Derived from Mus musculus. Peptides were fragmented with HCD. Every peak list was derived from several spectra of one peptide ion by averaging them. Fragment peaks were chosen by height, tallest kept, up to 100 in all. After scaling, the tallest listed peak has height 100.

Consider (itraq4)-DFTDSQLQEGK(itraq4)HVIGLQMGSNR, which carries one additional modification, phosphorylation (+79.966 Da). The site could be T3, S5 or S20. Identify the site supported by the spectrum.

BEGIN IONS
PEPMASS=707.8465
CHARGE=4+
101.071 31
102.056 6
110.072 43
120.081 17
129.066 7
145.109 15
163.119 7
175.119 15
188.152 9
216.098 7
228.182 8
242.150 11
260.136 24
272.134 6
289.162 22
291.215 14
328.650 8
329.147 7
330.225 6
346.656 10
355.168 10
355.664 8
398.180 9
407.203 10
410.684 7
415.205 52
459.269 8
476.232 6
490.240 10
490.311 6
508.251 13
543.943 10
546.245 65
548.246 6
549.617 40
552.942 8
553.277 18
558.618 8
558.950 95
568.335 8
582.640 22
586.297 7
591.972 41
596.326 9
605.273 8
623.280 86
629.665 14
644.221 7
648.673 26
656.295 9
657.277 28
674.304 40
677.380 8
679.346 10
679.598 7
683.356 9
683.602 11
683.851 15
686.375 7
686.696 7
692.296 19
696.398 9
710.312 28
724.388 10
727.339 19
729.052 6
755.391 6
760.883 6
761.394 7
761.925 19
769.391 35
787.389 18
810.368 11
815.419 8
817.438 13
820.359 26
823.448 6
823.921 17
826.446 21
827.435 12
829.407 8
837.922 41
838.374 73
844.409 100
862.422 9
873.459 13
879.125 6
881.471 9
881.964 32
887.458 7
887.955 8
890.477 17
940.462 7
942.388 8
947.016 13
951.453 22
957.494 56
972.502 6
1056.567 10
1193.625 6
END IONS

Agreement with b12+++ at 558.950, b12++ at 837.922 and b6 at 838.374 is found for S20 but not for S5. Judged by b12+++ at 558.950, b4 at 623.280 and b6 at 838.374, the fit is to S20 and not to T3. Modified at S20: (itraq4)-DFTDSQLQEGK(itraq4)HVIGLQMGS(ph)NR.

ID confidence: 0.99
Explained peaks:
mz,ion
101.071,Imm-Q
102.056,Imm-E
110.072,Imm-H
120.081,Imm-F
145.109,tag ion
175.119,y1
216.098,SQ internal
242.150,QL internal
260.136,b1
272.134,y2-NH3
289.162,y2
330.225,GK(itraq4) internal
407.203,b2
415.205,y4-H3PO4
459.269,EGK(itraq4) internal
490.240,b3-H2O
508.251,b3
546.245,y5-H3PO4
558.950,b12+++
591.972,b13+++
596.326,EGK(itraq4)H internal
605.273,b4-H2O
623.280,b4
629.665,b14+++
644.221,y5
648.673,b15+++
674.304,y6-H3PO4
683.356,p-H3PO4++++
683.602,p-H3PO4++++ isotope
683.851,p-H3PO4++++ 2nd isotope
686.375,b16+++
692.296,b5-H2O
710.312,b5
729.052,b17+++
760.883,b11-NH3++
761.394,b11-NH3++ isotope
761.925,y13-H3PO4++
769.391,b11++
787.389,y7-H3PO4
810.368,a6
820.359,b6-H2O
826.446,y14-H3PO4++
829.407,b12-NH3++
837.922,b12++
838.374,b6
844.409,y8-H3PO4
887.458,b13++
887.955,b13++ isotope
890.477,y15-H3PO4++
942.388,y8
947.016,y16-H3PO4++
951.453,b7
957.494,y9-H3PO4
972.502,b15++
1056.567,y10-H3PO4
1193.625,y11-H3PO4